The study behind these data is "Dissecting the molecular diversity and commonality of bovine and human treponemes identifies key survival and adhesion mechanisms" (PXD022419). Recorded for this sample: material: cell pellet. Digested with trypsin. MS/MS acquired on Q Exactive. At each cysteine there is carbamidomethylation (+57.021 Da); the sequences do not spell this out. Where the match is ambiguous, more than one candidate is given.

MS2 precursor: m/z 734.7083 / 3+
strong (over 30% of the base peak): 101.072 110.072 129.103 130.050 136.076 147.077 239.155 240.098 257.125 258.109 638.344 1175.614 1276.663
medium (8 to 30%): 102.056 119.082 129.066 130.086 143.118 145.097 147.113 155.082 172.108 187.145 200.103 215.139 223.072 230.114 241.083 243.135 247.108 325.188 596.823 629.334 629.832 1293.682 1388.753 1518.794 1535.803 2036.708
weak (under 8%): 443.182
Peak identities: 147.077 y1, 200.103 b2, 257.125 b3, 596.823 b11(2+), 1293.682 b12, 1535.803 b14, 129.066 y1-18, 130.050 y1-17, 258.109 y2-17, 240.098 b3-17, 1175.614 b11-17, 1276.663 b12-17, 638.344 b12-18(2+), 1388.753 b13-18, 1518.794 b14-17, 101.072 a1, 172.108 a2, 187.145 int TI-28, 215.139 int TI, 230.114 int TQ, 243.135 int LE, 102.056 Imm-E, 110.072 Imm-H, 136.076 Imm-Y
First choice: QAGIKLEHLSDTIEQYTQQ (confidence 0.90)
Elemental formula: C95H152N26O34; Intensity explained: 75%; Backbone bonds with an ion: 6 of 18; Observed mass: 2201.103 Da